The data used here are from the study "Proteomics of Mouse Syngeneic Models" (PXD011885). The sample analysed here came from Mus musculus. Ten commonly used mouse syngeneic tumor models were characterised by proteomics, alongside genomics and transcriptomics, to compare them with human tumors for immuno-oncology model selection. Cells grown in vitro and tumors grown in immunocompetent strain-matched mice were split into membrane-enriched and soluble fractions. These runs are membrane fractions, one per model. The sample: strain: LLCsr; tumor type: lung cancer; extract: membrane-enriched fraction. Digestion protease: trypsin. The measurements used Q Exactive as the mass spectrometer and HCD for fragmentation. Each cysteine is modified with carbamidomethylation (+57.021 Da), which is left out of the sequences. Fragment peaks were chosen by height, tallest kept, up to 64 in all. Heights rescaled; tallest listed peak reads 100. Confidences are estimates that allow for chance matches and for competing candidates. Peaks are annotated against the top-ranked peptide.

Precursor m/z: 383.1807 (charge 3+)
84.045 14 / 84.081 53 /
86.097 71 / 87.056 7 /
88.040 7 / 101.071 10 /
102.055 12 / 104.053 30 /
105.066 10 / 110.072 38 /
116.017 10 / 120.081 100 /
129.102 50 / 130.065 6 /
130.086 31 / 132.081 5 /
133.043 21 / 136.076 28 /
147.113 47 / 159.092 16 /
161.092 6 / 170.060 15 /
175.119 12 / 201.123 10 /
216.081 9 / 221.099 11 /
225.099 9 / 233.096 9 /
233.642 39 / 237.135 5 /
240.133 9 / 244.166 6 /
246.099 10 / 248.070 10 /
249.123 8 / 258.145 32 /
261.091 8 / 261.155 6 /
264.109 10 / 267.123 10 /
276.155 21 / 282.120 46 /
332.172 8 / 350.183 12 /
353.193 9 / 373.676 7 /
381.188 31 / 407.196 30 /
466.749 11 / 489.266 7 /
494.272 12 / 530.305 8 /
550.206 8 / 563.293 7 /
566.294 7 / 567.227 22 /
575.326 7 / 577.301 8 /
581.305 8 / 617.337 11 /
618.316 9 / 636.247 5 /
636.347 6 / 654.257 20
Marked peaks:
147.113,y1+ +K
276.155,y2+ +E
407.196,y3+ +M
567.227,y4+ +C
654.257,y5+ +S
282.120,b3+ +GSH
381.188,b4+ +V
494.272,b5+ +L
581.305,b6+ +S
129.102,y1-H2O+
130.086,y1-NH3+
258.145,y2-H2O+
636.247,y5-H2O+
264.109,b3-H2O+
563.293,b6-H2O+
353.193,a4+
201.123,int. LS
225.099,int. SH
233.096,int. ME-CO
237.135,int. HV
248.070,int. SC
261.091,int. ME
84.045,Imm-E-H2O
84.081,Imm-K-NH3
86.097,Imm-L/I
102.055,Imm-E
104.053,Imm-M
110.072,Imm-H
133.043,Imm-C(cam)
Assignment: GSHVLSCMEK
Estimated confidence: very strong
Modifications: only the fixed ones; Elemental formula: C46H78N14O16S2; Matched intensity: 60%; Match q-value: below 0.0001; Species: Mus musculus; Neutral mass: 1146.520 Da; Stretches of unproven order: G1-H3